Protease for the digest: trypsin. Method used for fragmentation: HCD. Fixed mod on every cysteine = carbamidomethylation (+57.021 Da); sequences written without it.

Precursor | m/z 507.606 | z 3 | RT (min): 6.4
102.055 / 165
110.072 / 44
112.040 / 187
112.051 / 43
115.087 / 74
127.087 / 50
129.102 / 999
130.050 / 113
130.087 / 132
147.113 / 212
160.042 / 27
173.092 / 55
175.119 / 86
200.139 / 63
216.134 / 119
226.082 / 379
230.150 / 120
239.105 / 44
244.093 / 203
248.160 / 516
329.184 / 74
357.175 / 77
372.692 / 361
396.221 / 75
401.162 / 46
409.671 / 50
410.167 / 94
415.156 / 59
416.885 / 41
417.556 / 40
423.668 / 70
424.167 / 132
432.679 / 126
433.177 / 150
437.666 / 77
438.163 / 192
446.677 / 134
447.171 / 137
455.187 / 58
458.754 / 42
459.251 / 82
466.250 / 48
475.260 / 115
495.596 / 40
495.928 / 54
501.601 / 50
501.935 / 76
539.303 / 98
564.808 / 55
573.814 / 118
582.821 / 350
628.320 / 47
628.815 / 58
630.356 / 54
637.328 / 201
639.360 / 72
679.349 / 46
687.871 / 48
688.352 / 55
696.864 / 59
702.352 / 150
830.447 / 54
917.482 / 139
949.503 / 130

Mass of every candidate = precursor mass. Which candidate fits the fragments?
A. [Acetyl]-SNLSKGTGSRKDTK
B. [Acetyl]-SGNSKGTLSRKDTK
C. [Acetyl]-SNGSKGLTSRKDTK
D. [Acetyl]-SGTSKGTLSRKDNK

It is A, [Acetyl]-SNLSKGTGSRKDTK. In terms of matched b and y ions, the counts are 12 for A, 4 for B, 6 for C and 2 for D.

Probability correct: 99%
Peaks accounted for: {"102.055": "a1", "129.102": "y1-H2O", "130.050": "b1", "130.087": "y1-NH3", "147.113": "y1", "173.092": "y3-H2O++", "216.134": "int(SK)", "226.082": "b2-H2O", "230.150": "y2-H2O", "244.093": "b2", "248.160": "y2", "329.184": "a3", "357.175": "b3", "396.221": "y7++", "466.250": "y9-H2O++", "475.260": "y9++", "501.601": "p-H2O+++", "501.935": "p-NH3+++", "539.303": "y10++", "573.814": "y11-H2O++", "582.821": "y11++", "628.320": "b12-H2O++", "628.815": "b12-NH3++", "630.356": "y5-NH3", "637.328": "b12++", "639.360": "y12++", "687.871": "y13-NH3++", "949.503": "y9"}